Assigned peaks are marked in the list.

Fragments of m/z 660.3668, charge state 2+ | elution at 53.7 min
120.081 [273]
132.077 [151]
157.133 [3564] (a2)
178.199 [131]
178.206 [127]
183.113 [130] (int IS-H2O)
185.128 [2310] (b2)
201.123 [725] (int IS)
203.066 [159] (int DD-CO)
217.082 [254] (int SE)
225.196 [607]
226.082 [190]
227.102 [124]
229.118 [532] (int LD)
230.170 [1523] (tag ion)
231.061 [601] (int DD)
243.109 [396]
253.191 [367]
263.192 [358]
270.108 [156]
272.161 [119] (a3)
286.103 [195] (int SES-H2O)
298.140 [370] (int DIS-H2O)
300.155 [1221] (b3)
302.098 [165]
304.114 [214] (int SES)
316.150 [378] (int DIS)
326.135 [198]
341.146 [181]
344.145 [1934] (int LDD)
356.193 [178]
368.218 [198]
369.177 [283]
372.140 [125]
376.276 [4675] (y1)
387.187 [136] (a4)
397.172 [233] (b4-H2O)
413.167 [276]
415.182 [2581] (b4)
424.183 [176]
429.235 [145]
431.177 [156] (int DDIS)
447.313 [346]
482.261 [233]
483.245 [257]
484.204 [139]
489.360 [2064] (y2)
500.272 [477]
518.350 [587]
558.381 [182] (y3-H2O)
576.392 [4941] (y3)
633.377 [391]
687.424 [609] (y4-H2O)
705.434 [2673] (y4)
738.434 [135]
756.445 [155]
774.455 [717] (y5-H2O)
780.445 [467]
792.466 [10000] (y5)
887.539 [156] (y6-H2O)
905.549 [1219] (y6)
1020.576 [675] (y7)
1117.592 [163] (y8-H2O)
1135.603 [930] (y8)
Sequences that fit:
1. ALDDISESIK[+229.1629]	0.99
PTMs: a TMT 6/10/11-plex tag on K10
Calculated mass: 1318.7183 Da
Precursor error: +0.6 ppm
Intensity explained: 85%
Bond coverage: 8 of 9
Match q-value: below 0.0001
Taxon: Mus musculus
Observed mass: 1318.719 Da
Stretches of unproven order: A1-L2

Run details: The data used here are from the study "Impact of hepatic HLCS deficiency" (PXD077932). Sample source (organism): Mus musculus. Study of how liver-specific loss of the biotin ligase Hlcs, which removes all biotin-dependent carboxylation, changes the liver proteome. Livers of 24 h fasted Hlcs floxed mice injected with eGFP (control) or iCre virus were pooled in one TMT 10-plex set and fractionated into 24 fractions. Experimental condition: run type: fraction series; material: liver; genotype: Hlcs floxed; time: 24 h fasted; tmt mix: eGFP-injected control and iCre-injected Hlcs liver knockout; fraction: 24. For digestion, trypsin was used. Spectra were recorded on Orbitrap Fusion Lumos using HCD fragmentation.